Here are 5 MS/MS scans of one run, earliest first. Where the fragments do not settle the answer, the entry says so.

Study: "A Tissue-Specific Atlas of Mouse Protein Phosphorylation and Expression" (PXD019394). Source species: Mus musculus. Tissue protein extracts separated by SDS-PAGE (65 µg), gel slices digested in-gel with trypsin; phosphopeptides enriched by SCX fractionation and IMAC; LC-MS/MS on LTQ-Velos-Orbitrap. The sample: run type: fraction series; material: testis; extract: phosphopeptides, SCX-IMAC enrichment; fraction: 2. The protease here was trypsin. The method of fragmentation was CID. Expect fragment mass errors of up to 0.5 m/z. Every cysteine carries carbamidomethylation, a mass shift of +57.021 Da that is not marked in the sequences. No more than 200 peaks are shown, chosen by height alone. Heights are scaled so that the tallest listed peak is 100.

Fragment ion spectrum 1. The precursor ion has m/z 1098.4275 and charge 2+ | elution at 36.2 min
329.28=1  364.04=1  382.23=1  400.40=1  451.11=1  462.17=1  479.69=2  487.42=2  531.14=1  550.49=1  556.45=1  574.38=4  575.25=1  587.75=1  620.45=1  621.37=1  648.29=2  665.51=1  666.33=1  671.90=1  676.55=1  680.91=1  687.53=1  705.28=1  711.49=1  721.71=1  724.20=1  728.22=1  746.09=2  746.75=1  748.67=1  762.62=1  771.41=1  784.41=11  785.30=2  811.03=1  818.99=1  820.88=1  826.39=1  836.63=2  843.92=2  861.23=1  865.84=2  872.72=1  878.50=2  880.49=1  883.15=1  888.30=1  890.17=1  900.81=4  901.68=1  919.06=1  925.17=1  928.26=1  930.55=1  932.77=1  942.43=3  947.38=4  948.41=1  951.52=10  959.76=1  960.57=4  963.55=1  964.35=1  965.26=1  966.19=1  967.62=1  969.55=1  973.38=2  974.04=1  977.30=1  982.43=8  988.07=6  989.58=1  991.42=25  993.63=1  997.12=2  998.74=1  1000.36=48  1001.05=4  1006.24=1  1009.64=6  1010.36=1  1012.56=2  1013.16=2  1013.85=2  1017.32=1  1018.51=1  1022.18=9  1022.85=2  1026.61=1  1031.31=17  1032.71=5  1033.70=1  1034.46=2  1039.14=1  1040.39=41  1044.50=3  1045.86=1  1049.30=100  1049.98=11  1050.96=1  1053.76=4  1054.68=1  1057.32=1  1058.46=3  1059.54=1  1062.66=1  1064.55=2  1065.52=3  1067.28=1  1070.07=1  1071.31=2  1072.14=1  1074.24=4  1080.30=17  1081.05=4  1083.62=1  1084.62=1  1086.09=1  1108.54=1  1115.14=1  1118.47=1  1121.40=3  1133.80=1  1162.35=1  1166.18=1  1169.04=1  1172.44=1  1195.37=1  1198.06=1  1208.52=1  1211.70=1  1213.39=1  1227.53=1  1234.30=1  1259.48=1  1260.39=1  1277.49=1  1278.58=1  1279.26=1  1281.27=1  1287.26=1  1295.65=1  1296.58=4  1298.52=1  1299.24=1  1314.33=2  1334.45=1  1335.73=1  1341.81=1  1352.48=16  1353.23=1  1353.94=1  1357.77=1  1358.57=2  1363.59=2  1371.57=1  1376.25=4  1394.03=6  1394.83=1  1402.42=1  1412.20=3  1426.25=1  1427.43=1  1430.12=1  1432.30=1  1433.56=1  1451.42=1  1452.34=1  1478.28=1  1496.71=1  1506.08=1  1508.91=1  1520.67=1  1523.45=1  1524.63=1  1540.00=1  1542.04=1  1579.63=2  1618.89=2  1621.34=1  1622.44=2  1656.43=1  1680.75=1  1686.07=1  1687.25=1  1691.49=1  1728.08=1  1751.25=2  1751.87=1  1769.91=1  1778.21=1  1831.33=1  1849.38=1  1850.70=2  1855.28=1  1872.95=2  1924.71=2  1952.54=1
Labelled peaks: 574.38 is y(6), 784.41 is y(8), 947.38 is y(9), 1034.46 is y(10), 1121.40 is y(11), 648.29 is y(13)^2+, 1352.48 is y(14), 843.92 is b(6), 988.07 is b(8), 1412.20 is b(12), 746.09 is b(6)-H3PO4, 1049.30 is precursor-H3PO4^2+, 575.25 is y(6) 13C, 785.30 is y(8) 13C, 948.41 is y(9) 13C
Interpretation: S[+79.9663]RSS[+79.9663]S[+79.9663]VGSSSSYPISSAGPR
Confidence in the match: 35%
Lower-ranked matches: S[+79.9663]RS[+79.9663]SS[+79.9663]VGSSSSYPISSAGPR - 30%; S[+79.9663]RS[+79.9663]S[+79.9663]SVGSSSSYPISSAGPR - 25%; SRS[+79.9663]S[+79.9663]S[+79.9663]VGSSSSYPISSAGPR - 5%
Positional isomers that this scan does not fully resolve.
Measured neutral mass: 2194.840 Da

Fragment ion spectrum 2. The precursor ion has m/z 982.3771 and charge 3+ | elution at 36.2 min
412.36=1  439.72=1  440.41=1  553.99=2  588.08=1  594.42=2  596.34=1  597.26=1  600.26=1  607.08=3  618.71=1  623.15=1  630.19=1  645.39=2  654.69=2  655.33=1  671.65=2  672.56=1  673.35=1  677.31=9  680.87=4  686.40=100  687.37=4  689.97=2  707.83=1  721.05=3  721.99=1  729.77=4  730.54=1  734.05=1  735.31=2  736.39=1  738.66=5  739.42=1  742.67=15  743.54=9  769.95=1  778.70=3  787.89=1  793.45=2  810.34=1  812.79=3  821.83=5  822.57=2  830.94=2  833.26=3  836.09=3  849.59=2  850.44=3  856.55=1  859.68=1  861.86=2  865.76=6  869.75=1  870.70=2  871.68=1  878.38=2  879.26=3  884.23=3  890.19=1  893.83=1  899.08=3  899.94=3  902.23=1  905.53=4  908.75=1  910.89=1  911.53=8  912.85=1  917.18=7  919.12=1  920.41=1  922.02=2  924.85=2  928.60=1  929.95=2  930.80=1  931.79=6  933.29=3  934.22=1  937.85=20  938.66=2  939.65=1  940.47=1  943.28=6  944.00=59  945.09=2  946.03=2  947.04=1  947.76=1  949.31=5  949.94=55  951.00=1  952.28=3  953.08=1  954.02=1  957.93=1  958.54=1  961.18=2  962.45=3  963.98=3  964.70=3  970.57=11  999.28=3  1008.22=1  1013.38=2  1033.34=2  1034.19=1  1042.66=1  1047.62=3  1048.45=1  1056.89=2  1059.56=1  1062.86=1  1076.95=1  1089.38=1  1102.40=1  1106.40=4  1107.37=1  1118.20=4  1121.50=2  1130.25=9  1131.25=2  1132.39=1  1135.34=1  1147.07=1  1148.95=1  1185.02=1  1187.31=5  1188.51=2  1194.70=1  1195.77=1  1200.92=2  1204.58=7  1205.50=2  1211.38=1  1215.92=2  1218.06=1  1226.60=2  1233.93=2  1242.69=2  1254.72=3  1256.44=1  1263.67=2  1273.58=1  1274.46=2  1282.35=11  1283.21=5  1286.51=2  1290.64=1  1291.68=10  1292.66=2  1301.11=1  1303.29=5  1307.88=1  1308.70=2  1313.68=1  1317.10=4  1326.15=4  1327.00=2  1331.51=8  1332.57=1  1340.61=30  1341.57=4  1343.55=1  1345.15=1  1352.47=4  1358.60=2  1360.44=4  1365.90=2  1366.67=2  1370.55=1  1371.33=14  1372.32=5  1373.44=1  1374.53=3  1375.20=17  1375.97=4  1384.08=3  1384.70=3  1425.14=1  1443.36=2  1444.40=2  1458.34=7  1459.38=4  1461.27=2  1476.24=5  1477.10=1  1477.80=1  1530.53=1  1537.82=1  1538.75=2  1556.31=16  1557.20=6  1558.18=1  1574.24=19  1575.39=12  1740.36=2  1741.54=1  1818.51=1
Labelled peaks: 879.26 is y(7), 1033.34 is y(9), 1130.25 is y(10), 1187.31 is y(11), 1274.46 is y(12), 1371.33 is y(13), 686.40 is y(13)^2+, 742.67 is y(14)^2+, 821.83 is y(16)^2+, 833.26 is b(6), 1303.29 is b(10), 1461.27 is b(12), 1574.24 is b(13), 836.09 is b(14)^2+, 1340.61 is b(24)^2+, 1384.08 is b(25)^2+, 677.31 is y(13)-H2O^2+, 607.08 is b(5)-H3PO4, 1118.20 is b(9)-H3PO4, 1443.36 is b(12)-H2O, 1556.31 is b(13)-H2O, 738.66 is b(13)-H3PO4^2+, 830.94 is b(15)-H3PO4^2+, 1291.68 is b(24)-H3PO4^2+, 1282.35 is b(23)-NH3^2+ or b(23)-H2O^2+, 1375.20 is b(25)-H2O^2+ or b(25)-NH3^2+, 949.94 is precursor-H3PO4^3+, 1034.19 is y(9) 13C, 1131.25 is y(10) 13C, 1372.32 is y(13) 13C, 1444.40 is b(12)-H2O 13C, 1557.20 is b(13)-H2O 13C, 1575.39 is b(13) 13C
Interpretation: S[+79.9663]RTLS[+79.9663]QSS[+79.9663]ESGTLPSGPPGHTM[+15.9949]EVSC
Confidence in the match: 20%
Lower-ranked matches: SRT[+79.9663]LS[+79.9663]QSS[+79.9663]ESGTLPSGPPGHTM[+15.9949]EVSC - 15%; S[+79.9663]RTLS[+79.9663]QS[+79.9663]SESGTLPSGPPGHTM[+15.9949]EVSC - 15%; S[+79.9663]RT[+79.9663]LSQSS[+79.9663]ESGTLPSGPPGHTM[+15.9949]EVSC - 15%
Positional isomers that this scan does not fully resolve.
Measured neutral mass: 2944.109 Da

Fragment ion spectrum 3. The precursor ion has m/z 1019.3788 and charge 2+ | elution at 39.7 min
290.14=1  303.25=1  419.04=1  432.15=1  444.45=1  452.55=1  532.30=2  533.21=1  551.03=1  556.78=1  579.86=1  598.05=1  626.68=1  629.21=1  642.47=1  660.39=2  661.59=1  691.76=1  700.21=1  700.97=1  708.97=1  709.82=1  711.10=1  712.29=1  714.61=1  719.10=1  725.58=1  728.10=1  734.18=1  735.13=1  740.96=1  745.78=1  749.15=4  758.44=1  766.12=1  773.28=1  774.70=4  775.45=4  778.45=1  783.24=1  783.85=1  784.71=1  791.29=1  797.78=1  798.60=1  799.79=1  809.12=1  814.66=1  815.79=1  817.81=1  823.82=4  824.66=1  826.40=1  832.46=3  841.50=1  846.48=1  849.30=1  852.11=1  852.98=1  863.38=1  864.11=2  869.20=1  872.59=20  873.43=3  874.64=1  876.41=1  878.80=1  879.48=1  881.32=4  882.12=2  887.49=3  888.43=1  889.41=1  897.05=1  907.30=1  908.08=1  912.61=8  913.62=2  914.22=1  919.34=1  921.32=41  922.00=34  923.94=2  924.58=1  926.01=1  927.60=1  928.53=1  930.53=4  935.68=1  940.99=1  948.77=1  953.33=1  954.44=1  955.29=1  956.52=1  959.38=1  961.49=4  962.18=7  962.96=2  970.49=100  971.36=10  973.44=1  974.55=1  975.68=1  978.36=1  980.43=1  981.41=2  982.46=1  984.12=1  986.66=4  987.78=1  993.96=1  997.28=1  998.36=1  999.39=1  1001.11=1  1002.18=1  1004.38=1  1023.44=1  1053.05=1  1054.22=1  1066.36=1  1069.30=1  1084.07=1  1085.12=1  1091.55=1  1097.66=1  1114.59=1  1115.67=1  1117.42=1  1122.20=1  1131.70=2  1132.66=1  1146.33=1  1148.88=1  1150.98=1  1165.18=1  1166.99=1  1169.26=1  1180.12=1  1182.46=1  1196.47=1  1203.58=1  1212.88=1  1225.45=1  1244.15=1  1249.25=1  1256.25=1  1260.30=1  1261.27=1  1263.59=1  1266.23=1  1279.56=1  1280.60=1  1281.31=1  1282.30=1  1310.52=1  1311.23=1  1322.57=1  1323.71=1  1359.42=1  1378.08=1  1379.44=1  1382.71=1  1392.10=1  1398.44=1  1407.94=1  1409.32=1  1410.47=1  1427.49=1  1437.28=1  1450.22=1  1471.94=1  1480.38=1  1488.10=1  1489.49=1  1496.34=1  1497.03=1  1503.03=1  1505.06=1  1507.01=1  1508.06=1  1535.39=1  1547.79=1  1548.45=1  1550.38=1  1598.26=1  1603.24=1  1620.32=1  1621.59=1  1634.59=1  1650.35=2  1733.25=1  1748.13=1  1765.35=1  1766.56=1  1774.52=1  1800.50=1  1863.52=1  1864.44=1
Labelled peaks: 660.39 is y(5), 887.49 is y(7), 881.32 is y(13)^2+, 749.15 is y(12)-H3PO4^2+, 832.46 is y(13)-H3PO4^2+, 872.59 is y(13)-H2O^2+, 970.49 is precursor-H3PO4^2+, 661.59 is y(5) 13C, 888.43 is y(7) 13C
Interpretation: IYS[+79.9663]S[+79.9663]S[+79.9663]EDENLKLEDR
Confidence in the match: 98%
Modifications: phosphorylation on S3, phosphorylation on S4 and phosphorylation on S5
Bond coverage: 3 of 14
Measured neutral mass: 2036.743 Da
Stretches of unproven order: I1-Y2, S3-E8, N9-L10, K11-R15

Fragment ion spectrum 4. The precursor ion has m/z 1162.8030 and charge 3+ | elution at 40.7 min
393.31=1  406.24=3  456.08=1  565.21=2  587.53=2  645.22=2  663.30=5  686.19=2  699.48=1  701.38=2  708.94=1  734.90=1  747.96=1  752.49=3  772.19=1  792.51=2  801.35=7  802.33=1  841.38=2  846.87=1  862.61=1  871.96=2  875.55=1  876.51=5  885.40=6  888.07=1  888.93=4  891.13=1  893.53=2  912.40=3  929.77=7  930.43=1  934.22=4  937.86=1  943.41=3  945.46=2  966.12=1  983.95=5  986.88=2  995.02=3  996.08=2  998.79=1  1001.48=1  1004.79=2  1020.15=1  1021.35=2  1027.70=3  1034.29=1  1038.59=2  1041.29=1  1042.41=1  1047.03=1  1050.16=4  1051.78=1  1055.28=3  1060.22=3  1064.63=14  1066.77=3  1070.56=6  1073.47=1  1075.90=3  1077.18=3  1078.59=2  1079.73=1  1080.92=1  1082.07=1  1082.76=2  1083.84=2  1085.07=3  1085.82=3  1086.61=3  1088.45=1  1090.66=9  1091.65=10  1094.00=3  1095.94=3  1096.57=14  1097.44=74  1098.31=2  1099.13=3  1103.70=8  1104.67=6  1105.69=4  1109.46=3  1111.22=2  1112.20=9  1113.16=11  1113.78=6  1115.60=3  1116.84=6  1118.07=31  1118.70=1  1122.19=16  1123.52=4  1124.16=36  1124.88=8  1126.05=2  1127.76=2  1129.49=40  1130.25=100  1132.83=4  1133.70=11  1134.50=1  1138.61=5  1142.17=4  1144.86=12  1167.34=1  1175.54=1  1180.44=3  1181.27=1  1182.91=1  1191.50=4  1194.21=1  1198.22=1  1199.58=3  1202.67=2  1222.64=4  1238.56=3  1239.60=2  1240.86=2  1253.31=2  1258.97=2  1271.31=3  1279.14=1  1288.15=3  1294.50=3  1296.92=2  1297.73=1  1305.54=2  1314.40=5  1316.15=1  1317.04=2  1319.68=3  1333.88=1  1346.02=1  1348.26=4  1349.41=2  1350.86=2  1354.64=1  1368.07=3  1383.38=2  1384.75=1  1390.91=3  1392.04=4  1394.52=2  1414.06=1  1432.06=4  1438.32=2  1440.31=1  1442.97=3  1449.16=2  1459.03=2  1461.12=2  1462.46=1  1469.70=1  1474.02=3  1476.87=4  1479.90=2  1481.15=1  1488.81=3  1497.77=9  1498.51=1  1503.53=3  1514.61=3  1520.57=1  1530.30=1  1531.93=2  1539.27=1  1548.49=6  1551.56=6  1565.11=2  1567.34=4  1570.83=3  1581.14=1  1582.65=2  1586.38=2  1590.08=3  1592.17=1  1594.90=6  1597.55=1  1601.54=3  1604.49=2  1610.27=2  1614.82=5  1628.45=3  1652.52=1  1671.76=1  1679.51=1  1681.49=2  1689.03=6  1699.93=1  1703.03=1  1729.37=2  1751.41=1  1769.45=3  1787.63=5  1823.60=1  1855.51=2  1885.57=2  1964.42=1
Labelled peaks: 406.24 is y(4), 663.30 is y(6), 893.53 is y(8), 1628.45 is y(14), 943.41 is y(17)^2+, 1288.15 is y(23)^2+, 1392.04 is y(25)^2+, 841.38 is b(8), 912.40 is b(9), 1514.61 is b(14), 1090.66 is y(20)-H2O^2+, 1449.16 is y(27)-H3PO4^2+, 1191.50 is b(12)-H3PO4, 752.49 is b(15)-H3PO4^2+, 1497.77 is b(14)-NH3 or y(27)^2+, 1130.25 is precursor-H3PO4^3+
Interpretation: AAFTTPDHAPLS[+79.9663]PQSSVAS[+79.9663]SGS[+79.9663]EQTEEQGSSR
Confidence in the match: 15%
Lower-ranked matches: AAFTTPDHAPLS[+79.9663]PQSSVAS[+79.9663]S[+79.9663]GSEQTEEQGSSR - 15%; AAFTTPDHAPLS[+79.9663]PQSSVASS[+79.9663]GS[+79.9663]EQTEEQGSSR - 15%; AAFTTPDHAPLS[+79.9663]PQSS[+79.9663]VASS[+79.9663]GSEQTEEQGSSR - 15%
Positional isomers that this scan does not fully resolve.
Measured neutral mass: 3485.387 Da

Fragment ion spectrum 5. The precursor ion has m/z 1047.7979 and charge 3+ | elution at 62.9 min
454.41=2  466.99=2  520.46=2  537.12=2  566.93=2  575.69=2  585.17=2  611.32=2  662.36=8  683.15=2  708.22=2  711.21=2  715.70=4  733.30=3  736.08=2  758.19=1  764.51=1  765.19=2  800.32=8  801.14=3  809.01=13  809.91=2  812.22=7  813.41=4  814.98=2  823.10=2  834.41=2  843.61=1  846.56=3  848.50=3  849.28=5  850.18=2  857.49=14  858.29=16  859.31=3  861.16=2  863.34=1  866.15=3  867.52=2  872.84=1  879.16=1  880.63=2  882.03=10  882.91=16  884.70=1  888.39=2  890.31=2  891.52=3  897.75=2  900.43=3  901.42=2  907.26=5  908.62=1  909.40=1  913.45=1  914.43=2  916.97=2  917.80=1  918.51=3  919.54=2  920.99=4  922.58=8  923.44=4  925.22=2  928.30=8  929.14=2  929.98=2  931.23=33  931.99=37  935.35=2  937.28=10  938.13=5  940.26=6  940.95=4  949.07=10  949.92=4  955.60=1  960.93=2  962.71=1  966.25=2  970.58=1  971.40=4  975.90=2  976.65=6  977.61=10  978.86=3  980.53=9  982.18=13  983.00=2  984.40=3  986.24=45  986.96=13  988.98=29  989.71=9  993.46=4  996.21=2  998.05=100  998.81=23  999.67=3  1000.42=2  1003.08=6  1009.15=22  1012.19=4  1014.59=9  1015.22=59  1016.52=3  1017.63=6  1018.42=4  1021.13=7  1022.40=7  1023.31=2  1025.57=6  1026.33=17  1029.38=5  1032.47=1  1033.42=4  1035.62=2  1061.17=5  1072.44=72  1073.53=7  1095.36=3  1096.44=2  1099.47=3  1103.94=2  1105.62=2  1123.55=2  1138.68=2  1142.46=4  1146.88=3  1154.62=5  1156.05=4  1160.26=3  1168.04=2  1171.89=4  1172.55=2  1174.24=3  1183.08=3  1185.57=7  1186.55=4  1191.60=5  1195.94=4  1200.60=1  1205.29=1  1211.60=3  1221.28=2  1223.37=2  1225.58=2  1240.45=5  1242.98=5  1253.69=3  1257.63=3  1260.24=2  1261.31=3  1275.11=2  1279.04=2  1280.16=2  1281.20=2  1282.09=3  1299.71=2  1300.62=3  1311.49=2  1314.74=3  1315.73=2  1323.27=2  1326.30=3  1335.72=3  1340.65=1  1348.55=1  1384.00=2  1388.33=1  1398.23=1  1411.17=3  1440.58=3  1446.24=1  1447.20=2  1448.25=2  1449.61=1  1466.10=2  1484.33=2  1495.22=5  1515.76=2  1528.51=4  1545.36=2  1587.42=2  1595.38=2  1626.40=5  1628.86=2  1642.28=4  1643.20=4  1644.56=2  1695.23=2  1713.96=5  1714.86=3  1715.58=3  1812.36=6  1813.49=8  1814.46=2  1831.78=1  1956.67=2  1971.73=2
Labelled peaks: 662.36 is y(6), 733.30 is y(7), 1072.44 is y(10), 1185.57 is y(11), 1300.62 is y(12), 1016.52 is b(8), 857.49 is b(15)^2+, 931.99 is y(17)-H2O^2+, 918.51 is b(8)-H3PO4, 986.24 is b(18)-H3PO4^2+, 1026.33 is b(18)-H2O^2+, 1099.47 is b(20)-H3PO4^2+, 1156.05 is b(21)-H3PO4^2+, 1191.60 is b(22)-H3PO4^2+, 1014.59 is y(20)-H3PO4^2+ or y(27)^3+, 1015.22 is precursor-H3PO4^3+, 919.54 is b(8)-H3PO4 13C, 1073.53 is y(10) 13C, 1186.55 is y(11) 13C
Interpretation: TRS[+79.9663]PDVIS[+79.9663]SASTALS[+79.9663]QDIPEIASEALSR
Confidence in the match: 30%
Lower-ranked matches: TRS[+79.9663]PDVIS[+79.9663]SAST[+79.9663]ALSQDIPEIASEALSR - 25%; TRS[+79.9663]PDVIS[+79.9663]SAS[+79.9663]TALSQDIPEIASEALSR - 10%; TRS[+79.9663]PDVISS[+79.9663]ASTALS[+79.9663]QDIPEIASEALSR - 5%
Positional isomers that this scan does not fully resolve.
Measured neutral mass: 3140.372 Da